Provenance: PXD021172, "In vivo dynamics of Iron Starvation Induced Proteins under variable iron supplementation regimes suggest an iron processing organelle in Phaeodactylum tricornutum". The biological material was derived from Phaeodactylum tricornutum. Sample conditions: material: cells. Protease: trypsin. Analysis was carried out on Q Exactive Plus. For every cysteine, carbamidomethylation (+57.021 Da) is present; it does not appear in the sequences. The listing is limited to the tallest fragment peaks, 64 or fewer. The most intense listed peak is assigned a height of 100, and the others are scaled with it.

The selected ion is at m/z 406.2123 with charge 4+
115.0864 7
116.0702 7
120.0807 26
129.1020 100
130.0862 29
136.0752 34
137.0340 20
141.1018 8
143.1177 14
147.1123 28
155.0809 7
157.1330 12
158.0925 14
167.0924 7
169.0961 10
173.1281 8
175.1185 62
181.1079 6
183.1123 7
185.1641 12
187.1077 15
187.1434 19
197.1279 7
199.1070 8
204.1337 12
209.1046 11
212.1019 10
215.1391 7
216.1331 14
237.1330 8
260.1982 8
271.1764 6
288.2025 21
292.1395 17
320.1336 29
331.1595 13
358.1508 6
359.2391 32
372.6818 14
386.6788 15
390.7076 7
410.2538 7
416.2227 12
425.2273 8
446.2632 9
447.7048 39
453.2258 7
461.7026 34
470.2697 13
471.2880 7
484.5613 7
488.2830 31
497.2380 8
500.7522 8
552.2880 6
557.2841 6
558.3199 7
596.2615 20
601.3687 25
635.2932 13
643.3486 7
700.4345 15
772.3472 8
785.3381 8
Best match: SKDTH[+15.9949]EAHVIEAIR (low) or SKDTHEAH[+15.9949]VIEAIR (very low)
The doubt is over which residue is modified.
Peak assignments (top candidate): y1 (175.1185), y2 (288.2025), y3 (359.2391), y4 (488.2830), y5 (601.3687), y6 (700.4345), b2 (216.1331), b3 (331.1595), b7 (785.3381), b8²⁺ (461.7026), y1-NH3 (158.0925), y2-NH3 (271.1764), y4-H2O (470.2697), b2-NH3 (199.1070)